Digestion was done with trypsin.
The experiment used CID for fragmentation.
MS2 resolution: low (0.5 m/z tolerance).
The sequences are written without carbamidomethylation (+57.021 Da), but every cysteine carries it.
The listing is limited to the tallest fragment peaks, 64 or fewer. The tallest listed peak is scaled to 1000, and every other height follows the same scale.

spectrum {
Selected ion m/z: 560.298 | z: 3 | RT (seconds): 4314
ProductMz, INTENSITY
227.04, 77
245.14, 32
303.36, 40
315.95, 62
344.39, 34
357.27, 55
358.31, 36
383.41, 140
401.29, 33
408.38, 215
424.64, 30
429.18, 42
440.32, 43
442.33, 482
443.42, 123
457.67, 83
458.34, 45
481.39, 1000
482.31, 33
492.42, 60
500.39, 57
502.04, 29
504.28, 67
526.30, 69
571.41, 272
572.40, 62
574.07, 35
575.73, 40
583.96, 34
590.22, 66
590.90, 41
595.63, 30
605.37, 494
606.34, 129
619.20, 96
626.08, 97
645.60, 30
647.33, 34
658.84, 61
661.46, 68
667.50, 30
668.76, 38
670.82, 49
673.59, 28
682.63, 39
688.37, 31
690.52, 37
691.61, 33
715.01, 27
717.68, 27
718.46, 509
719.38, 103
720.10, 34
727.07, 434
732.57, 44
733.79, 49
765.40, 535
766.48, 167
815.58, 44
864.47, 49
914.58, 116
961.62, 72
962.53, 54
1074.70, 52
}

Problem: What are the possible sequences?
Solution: LLMAAAFPVCYPLGR [0.99]

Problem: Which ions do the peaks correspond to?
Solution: 383.41 [y6²⁺]; 408.38 [b8²⁺]; 442.33 [y4]; 443.42 [y4 iso1]; 457.67 [b9²⁺]; 481.39 [y8²⁺]; 500.39 [b5]; 571.41 [b6]; 572.40 [b6 iso1]; 605.37 [y5]; 606.34 [y5 iso1]; 619.20 [b11²⁺]; 626.08 [y11²⁺]; 661.46 [y12²⁺]; 718.46 [b7]; 719.38 [b7 iso1]; 727.07 [y13²⁺]; 765.40 [y6]; 766.48 [y6 iso1]; 815.58 [b8]; 864.47 [y7]; 914.58 [b9]; 961.62 [y8]; 962.53 [y8 iso1]; 1074.70 [b10]